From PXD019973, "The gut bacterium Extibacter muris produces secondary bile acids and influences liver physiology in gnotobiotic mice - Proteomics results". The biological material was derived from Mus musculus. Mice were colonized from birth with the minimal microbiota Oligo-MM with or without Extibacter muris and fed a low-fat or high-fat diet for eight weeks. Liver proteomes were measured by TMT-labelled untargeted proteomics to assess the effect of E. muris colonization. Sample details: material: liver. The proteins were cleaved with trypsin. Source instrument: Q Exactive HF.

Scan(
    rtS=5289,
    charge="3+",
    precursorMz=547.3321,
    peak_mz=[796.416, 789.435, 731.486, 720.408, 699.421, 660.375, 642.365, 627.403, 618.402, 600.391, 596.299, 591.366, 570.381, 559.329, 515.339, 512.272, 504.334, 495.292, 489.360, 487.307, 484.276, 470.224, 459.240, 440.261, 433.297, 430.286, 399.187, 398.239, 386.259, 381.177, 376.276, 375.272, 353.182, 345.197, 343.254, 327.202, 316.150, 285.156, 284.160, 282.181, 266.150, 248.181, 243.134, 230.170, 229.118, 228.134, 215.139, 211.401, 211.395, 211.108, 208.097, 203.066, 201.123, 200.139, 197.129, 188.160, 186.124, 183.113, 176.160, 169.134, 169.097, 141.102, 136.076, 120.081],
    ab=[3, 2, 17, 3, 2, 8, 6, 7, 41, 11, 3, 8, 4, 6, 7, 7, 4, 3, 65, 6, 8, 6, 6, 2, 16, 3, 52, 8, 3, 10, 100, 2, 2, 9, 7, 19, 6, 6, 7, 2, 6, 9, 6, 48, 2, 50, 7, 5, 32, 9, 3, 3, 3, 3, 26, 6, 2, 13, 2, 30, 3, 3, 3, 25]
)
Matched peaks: 376.28 [y1]; 489.36 [y2]; 618.40 [y3]; 731.49 [y4]; 228.13 [b2]; 327.20 [b3]; 398.24 [b4]; 495.29 [b5]; 796.42 [b8]; 600.39 [y3-H2O]; 211.11 [b2-NH3]; 200.14 [a2]; 141.10 [int AP-CO]; 169.10 [int AP]; 169.13 [int PV-CO]; 197.13 [int PV]; 201.12 [int DI-CO]; 203.07 [int SD]; 215.14 [int IE-CO]; 229.12 [int DI]; 243.13 [int IE]; 266.15 [int PVS-H2O]; 284.16 [int PVS]; 285.16 [int NVA]; 316.15 [int SDI]; 399.19 [int PVSD]; 512.27 [int PVSDI]; 230.17 [intact tag]
Candidates:
* LNVAPVSDIIEIK[TMT6plex]	almost certain, 99%
Elemental formula: C72[13C]4H131N16[15N]O22 | Bonds covered: 9 of 12 | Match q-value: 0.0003 | Protein's organism: Mus musculus | Measured neutral mass: 1638.974 Da